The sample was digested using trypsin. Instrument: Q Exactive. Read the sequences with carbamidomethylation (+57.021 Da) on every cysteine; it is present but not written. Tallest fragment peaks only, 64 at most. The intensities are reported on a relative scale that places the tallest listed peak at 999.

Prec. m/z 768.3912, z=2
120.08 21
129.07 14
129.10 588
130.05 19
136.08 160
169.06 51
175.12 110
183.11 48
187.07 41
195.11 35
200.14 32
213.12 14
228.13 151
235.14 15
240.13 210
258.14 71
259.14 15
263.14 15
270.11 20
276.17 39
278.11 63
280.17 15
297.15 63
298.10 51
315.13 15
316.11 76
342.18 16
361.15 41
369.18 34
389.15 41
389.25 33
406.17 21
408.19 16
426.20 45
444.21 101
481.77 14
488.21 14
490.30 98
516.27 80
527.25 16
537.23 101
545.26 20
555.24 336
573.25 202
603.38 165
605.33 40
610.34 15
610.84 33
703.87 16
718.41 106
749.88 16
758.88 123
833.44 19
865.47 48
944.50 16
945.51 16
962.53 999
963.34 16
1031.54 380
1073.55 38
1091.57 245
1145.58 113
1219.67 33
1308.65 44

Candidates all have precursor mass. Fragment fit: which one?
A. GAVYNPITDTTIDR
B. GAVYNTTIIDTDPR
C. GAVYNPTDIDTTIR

It's C: GAVYNPTDIDTTIR. b and y ions matched: 8 for A, 7 for B and 12 for C.

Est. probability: 98%
Assigned peaks: 129.07: b2, 136.08: imm. Y, 175.12: y1, 200.14: a3, 228.13: b3, 389.25: y3, 488.21: b5-17, 490.30: y4, 516.27: y9^2, 605.33: y5, 718.41: y6, 833.44: y7, 1031.54: y9, 1145.58: y10, 1308.65: y11
Probable second peptide in the scan: EGEKEPFDLTITR/2 at m/z 767.89, with 187.07: b2, 276.17: y2, 316.11: b3, 444.21: b4, 573.25: b5, 603.38: y5, 962.53: y8, 1091.57: y9, 1219.67: y10